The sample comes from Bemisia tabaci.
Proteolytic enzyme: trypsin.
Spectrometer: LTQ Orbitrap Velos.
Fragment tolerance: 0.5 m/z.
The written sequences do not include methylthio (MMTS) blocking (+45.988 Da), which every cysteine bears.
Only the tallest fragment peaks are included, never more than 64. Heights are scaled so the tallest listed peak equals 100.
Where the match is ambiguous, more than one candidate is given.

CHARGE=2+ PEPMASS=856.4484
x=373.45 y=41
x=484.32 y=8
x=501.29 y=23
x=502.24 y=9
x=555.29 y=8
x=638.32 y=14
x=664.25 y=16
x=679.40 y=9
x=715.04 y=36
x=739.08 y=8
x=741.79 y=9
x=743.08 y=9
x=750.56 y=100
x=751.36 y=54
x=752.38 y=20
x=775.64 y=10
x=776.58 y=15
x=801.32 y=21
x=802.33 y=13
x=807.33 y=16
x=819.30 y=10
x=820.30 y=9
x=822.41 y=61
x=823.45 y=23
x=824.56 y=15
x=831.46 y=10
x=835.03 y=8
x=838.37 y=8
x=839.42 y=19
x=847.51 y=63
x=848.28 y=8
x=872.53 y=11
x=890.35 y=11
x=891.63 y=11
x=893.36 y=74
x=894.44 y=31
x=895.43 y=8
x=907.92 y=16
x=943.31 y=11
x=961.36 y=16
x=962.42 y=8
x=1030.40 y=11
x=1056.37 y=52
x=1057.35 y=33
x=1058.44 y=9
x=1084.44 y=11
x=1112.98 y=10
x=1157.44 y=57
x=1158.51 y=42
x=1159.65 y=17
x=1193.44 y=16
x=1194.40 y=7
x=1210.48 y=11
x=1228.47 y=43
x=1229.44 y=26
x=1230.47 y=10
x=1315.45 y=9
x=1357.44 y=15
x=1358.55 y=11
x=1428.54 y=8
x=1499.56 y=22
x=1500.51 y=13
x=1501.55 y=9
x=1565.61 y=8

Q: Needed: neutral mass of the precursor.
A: By the relation M = (m/z − 1.00728) × 2, M is 1710.882 Da.

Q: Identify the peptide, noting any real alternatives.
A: VIAAEATYAASYKPEK
Probability: 0.99

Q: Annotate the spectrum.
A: 484.32 is b5, 501.29 is y4, 502.24 is y4 isotope, 555.29 is b6, 638.32 is b7-H2O, 664.25 is y5, 679.40 is y12++, 715.04 is y13++, 750.56 is y14++, 801.32 is b8-H2O, 802.33 is b8-H2O isotope, 819.30 is b8, 822.41 is y7, 823.45 is y7 isotope, 847.51 is precursor-H2O++, 890.35 is b9, 893.36 is y8, 894.44 is y8 isotope, 943.31 is b10-H2O, 961.36 is b10, 962.42 is b10 isotope, 1030.40 is b11-H2O, 1056.37 is y9, 1057.35 is y9 isotope, 1157.44 is y10, 1158.51 is y10 isotope, 1193.44 is b12-H2O, 1194.40 is b12-H2O isotope, 1210.48 is y11-H2O, 1228.47 is y11, 1229.44 is y11 isotope, 1357.44 is y12, 1358.55 is y12 isotope, 1428.54 is y13, 1499.56 is y14, 1500.51 is y14 isotope, 1565.61 is b15

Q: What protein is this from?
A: Apolipophorins (BEMITA_LOCUS5570, A0A9P0F084), residues 2168 to 2183 (not unique: other genes encoding it, 1).